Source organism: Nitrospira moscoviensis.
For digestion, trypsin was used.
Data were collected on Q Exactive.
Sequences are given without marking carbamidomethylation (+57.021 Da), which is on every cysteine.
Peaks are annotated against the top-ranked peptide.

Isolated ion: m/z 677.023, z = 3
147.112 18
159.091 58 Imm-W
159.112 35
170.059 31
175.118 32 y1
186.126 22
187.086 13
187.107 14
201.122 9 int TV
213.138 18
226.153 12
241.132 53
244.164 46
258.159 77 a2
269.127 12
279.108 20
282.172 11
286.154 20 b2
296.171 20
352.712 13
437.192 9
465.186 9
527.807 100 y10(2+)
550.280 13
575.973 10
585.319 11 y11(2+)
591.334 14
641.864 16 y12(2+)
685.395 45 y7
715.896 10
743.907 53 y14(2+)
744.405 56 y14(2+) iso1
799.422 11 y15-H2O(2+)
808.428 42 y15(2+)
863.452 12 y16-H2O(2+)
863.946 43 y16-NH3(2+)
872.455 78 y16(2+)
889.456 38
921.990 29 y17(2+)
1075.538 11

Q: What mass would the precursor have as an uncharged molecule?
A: Neutral mass = 3 × (m/z − 1.00728) = 2028.047 Da.

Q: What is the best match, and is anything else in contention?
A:
- WVQEGFLDNRVPGTVVGR, 0.99

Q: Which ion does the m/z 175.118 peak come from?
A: The identity of the m/z 175.118 peak is y1: the last residue (R), charge 1+.

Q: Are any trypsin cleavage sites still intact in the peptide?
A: 1 altogether: after R10.

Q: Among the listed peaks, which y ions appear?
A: y1, y7, y10, y11, y12, y14, y15, y16 and y17.